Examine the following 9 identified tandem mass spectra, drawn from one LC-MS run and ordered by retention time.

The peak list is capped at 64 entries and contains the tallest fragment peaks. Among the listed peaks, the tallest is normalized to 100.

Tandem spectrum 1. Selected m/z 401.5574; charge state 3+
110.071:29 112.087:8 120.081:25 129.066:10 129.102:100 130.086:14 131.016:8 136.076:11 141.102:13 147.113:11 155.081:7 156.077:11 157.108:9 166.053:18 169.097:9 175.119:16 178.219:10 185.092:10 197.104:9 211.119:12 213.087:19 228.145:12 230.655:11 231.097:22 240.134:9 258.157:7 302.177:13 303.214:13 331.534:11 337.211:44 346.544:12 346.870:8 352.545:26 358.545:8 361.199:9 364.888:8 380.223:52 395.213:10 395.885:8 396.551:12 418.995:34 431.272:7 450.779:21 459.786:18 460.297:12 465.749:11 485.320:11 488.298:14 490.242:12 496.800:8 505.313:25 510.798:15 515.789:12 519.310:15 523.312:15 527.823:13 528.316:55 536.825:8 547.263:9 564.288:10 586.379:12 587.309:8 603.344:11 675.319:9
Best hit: ARLFQKRHM(+15.99), almost certain
Formula: C52H87N19O12S
Theoretical neutral mass: 1201.6502 Da
Precursor error: +0.1 ppm
Precursor neutral mass: 1201.650 Da
Peak labels: 110.071 -> immonium H, 112.087 -> immonium R-NH3, 120.081 -> immonium F, 166.053 -> y1, 211.119 -> b2-NH3, 228.145 -> b2, 380.223 -> parent-CH4SO 3+, 395.213 -> y3-CH4SO, 395.885 -> parent-NH3 3+, 450.779 -> b7 2+, 488.298 -> b4, 510.798 -> b8-NH3 2+, 519.310 -> b8 2+, 523.312 -> y4-CH4SO, 587.309 -> y4
Probable second peptide in the scan: GRFEGQVRQK, 3+, precursor 402.22. Ions: 147.113 -> y1, 361.199 -> b3, 431.272 -> y3, 490.242 -> b4, 547.263 -> b5, 675.319 -> b6

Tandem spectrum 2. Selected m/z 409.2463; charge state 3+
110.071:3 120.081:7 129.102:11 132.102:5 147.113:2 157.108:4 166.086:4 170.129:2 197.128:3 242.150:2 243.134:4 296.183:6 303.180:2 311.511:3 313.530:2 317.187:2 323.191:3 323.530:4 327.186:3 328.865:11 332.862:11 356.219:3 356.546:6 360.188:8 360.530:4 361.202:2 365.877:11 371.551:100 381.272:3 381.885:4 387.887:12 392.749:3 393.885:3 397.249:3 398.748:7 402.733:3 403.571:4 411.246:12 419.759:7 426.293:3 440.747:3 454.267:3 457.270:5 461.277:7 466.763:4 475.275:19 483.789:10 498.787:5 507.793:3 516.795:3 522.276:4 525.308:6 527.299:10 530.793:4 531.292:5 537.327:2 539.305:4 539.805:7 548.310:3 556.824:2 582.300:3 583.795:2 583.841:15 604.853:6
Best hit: RRLQQRQQL, almost certain
Formula: C50H92N22O14
Theoretical neutral mass: 1224.7163 Da
Precursor error: +0.6 ppm
Precursor neutral mass: 1224.717 Da
Peak labels: 132.102 -> y1, 157.108 -> b2 2+, 242.150 -> y2-H2O, 243.134 -> y2-NH3, 296.183 -> b2-NH3, 403.571 -> parent-NH3 3+, 411.246 -> b6-NH3 2+, 419.759 -> b6 2+, 426.293 -> b3, 475.275 -> b7-NH3 2+, 483.789 -> b7 2+, 537.327 -> b4-NH3, 539.305 -> b8-NH3 2+

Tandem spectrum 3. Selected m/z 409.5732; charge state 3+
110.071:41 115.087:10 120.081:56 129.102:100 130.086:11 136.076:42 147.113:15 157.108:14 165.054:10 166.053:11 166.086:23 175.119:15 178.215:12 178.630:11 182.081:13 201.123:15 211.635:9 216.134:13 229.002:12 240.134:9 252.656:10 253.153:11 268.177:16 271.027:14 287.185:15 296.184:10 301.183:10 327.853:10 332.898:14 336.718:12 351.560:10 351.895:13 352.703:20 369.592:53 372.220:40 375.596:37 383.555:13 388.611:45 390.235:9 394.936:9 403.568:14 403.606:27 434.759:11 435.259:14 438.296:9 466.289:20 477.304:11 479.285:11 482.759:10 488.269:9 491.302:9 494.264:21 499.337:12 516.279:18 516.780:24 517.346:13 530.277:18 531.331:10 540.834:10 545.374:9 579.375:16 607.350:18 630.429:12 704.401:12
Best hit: KRHTPLSKLM(+15.99), almost certain
Formula: C53H95N17O14S
Theoretical neutral mass: 1225.6965 Da
Precursor error: +1.0 ppm
Precursor neutral mass: 1225.698 Da
Peak labels: 110.071 -> immonium H, 166.053 -> y1, 211.635 -> b3 2+, 253.153 -> b4-H2O 2+, 268.177 -> b2-NH3, 352.703 -> y6 2+, 403.568 -> parent-H2O 3+, 494.264 -> y4, 531.331 -> b9 2+, 607.350 -> y5, 704.401 -> y6

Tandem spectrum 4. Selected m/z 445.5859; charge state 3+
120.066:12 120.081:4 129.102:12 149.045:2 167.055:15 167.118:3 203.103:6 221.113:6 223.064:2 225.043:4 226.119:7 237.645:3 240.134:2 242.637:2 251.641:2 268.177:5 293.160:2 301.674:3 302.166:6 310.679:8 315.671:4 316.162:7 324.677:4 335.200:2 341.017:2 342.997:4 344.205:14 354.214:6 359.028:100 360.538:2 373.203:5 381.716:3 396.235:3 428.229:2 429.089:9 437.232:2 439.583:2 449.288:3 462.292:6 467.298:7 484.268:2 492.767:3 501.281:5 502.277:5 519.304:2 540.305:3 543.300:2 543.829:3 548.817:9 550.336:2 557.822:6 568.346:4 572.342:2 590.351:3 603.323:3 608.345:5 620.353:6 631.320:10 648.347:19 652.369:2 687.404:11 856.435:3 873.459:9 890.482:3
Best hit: KRFSEPQKLTT, almost certain
Formula: C59H99N17O18
Theoretical neutral mass: 1333.7354 Da
Precursor error: +0.4 ppm
Precursor neutral mass: 1333.736 Da
Peak labels: 120.066 -> y1, 120.081 -> immonium F, 203.103 -> y2-H2O, 221.113 -> y2, 226.119 -> int PQ, 251.641 -> b4-NH3 2+, 268.177 -> b2-NH3, 315.671 -> b5-H2O 2+, 316.162 -> b5-NH3 2+, 324.677 -> b5 2+, 335.200 -> y6-H2O 2+, 344.205 -> y6 2+, 354.214 -> int PQK, 373.203 -> b6 2+, 428.229 -> b7-H2O 2+, 437.232 -> b7 2+, 439.583 -> parent-H2O 3+, 462.292 -> y4, 467.298 -> int PQKL, 492.767 -> b8-NH3 2+, 501.281 -> b8 2+, 502.277 -> b4-NH3, 519.304 -> b4, 548.817 -> b9-H2O 2+, 557.822 -> b9 2+, 568.346 -> int PQKLT, 572.342 -> y5-H2O, 590.351 -> y5, 608.345 -> b10 2+, 620.353 -> a5, 631.320 -> b5-NH3, 648.347 -> b5, 687.404 -> y6, 856.435 -> b7-NH3, 873.459 -> b7

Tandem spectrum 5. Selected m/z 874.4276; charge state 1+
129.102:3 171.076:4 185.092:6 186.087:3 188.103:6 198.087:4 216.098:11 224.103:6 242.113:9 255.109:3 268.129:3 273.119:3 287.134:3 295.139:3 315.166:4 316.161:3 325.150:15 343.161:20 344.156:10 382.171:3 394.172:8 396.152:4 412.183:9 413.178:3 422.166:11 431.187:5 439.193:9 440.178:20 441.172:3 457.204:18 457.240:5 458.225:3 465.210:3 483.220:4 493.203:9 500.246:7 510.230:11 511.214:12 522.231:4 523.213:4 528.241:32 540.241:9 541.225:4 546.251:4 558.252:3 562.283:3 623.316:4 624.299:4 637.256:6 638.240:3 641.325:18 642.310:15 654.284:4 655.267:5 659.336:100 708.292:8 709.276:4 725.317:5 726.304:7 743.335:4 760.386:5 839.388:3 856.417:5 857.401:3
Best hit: NTPSGTNAL, almost certain
Formula: C35H59N11O15
Theoretical neutral mass: 873.4192 Da
Precursor error: +1.3 ppm
Precursor neutral mass: 873.420 Da
Peak labels: 185.092 -> int PS, 186.087 -> int NA, 188.103 -> a2, 216.098 -> b2, 224.103 -> int PSG-H2O, 242.113 -> int PSG, 255.109 -> int GTN-H2O, 273.119 -> int GTN, 287.134 -> int TNA, 343.161 -> int TPSG, 344.156 -> int GTNA, 382.171 -> b4-H2O, 439.193 -> b5-H2O, 440.178 -> b5-NH3, 457.204 -> b5, 457.240 -> y5-H2O, 458.225 -> y5-NH3, 528.241 -> int PSGTNA, 540.241 -> b6-H2O, 541.225 -> b6-NH3, 558.252 -> b6, 562.283 -> y6, 641.325 -> y7-H2O, 642.310 -> y7-NH3, 654.284 -> b7-H2O, 655.267 -> b7-NH3, 659.336 -> y7, 725.317 -> b8-H2O, 726.304 -> b8-NH3, 743.335 -> b8, 760.386 -> y8, 856.417 -> parent-H2O, 857.401 -> parent-NH3

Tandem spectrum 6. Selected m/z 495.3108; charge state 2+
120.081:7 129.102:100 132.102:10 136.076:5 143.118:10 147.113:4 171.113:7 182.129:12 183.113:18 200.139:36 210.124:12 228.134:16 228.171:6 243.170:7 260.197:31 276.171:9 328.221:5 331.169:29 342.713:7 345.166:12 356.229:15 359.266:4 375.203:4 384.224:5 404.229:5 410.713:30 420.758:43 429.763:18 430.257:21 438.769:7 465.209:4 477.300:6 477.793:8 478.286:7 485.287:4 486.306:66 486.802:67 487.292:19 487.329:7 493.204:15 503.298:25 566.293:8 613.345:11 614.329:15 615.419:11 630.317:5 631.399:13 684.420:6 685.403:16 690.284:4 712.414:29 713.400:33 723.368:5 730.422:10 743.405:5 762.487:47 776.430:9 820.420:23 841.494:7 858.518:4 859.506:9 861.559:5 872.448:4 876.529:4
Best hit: QVFKGAVKI, almost certain
Formula: C47H80N12O11
Theoretical neutral mass: 988.6070 Da
Precursor error: +0.1 ppm
Precursor neutral mass: 988.607 Da
Peak labels: 120.081 -> immonium F, 132.102 -> y1, 143.118 -> int AV-CO, 171.113 -> int AV, 200.139 -> a2, 210.124 -> b2-H2O, 228.134 -> b2, 228.171 -> int VK, 243.170 -> y2-NH3, 260.197 -> y2, 276.171 -> int FK, 356.229 -> int KGAV, 359.266 -> y3, 375.203 -> b3, 404.229 -> int FKGA, 420.758 -> b8-H2O 2+, 429.763 -> b8 2+, 485.287 -> b4-H2O, 486.306 -> parent-H2O 2+, 486.802 -> parent-NH3 2+, 487.329 -> y5, 503.298 -> b4, 613.345 -> b6-H2O, 614.329 -> b6-NH3, 615.419 -> y6, 712.414 -> b7-H2O, 713.400 -> b7-NH3, 730.422 -> b7, 762.487 -> y7, 841.494 -> b8-NH3, 858.518 -> b8, 861.559 -> y8

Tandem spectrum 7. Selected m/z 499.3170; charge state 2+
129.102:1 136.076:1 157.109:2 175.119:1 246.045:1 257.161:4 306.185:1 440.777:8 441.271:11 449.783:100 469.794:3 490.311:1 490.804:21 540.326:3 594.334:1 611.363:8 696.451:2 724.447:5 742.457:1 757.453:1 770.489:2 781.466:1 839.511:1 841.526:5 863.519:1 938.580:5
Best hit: RAAQLAIRV, almost certain
Formula: C43H80N16O11
Theoretical neutral mass: 996.6192 Da
Precursor error: +0.2 ppm
Precursor neutral mass: 996.619 Da
Peak labels: 257.161 -> y2-NH3, 306.185 -> b6 2+, 440.777 -> b8 2+, 490.311 -> parent-H2O 2+, 490.804 -> parent-NH3 2+, 540.326 -> b5, 594.334 -> b6-NH3, 611.363 -> b6, 696.451 -> a7, 724.447 -> b7, 770.489 -> y7, 841.526 -> y8, 863.519 -> b8-NH3

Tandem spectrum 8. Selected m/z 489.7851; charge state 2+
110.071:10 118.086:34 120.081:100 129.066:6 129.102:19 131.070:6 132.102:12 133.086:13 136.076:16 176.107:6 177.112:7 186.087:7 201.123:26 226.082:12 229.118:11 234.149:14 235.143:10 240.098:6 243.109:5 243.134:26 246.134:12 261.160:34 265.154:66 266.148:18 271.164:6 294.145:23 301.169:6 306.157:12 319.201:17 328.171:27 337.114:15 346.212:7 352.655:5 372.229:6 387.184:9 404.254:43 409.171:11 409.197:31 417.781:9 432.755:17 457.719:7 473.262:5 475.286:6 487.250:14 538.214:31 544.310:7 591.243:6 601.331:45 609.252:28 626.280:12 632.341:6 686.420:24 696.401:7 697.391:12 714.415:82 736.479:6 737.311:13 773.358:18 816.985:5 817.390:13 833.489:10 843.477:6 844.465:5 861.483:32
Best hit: KVSTQGLFV, almost certain
Formula: C45H75N11O13
Theoretical neutral mass: 977.5546 Da
Precursor error: +1.1 ppm
Precursor neutral mass: 977.556 Da
Peak labels: 118.086 -> y1, 120.081 -> immonium F, 265.154 -> y2, 301.169 -> b6 2+, 544.310 -> b5, 601.331 -> b6, 686.420 -> a7, 696.401 -> b7-H2O, 697.391 -> b7-NH3, 714.415 -> b7, 833.489 -> a8, 843.477 -> b8-H2O, 844.465 -> b8-NH3, 861.483 -> b8

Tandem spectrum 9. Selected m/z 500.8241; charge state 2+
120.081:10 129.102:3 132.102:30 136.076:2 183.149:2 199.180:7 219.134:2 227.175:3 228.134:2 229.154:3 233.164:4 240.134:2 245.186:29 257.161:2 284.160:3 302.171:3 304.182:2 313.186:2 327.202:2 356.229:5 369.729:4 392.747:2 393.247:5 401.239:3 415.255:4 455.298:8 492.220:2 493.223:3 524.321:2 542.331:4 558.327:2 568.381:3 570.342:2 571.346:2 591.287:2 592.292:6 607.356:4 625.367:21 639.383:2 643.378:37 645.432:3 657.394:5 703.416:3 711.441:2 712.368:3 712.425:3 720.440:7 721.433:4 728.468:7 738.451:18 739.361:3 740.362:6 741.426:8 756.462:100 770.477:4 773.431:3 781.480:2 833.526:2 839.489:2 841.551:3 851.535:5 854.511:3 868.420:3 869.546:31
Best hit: KQVVSTLLI, almost certain
Formula: C46H85N11O13
Theoretical neutral mass: 999.6328 Da
Precursor error: +0.8 ppm
Precursor neutral mass: 999.634 Da
Peak labels: 132.102 -> y1, 227.175 -> y2-H2O, 228.134 -> int QV, 240.134 -> b2-NH3, 245.186 -> y2, 257.161 -> b2, 284.160 -> int STL-H2O, 302.171 -> int STL, 313.186 -> b6-H2O 2+, 327.202 -> int QVV, 356.229 -> b3, 369.729 -> b7-H2O 2+, 401.239 -> int VSTL, 415.255 -> int STLL, 455.298 -> b4, 524.321 -> b5-H2O, 542.331 -> b5, 625.367 -> b6-H2O, 643.378 -> b6, 728.468 -> a7, 738.451 -> b7-H2O, 756.462 -> b7, 841.551 -> a8, 851.535 -> b8-H2O, 869.546 -> b8

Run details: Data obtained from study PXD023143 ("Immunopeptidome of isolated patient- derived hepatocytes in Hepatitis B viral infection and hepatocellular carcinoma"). Species sampled: Homo sapiens. A protease was not used on the sample before the peptides were measured. Run on Orbitrap Fusion Lumos, fragmented with HCD.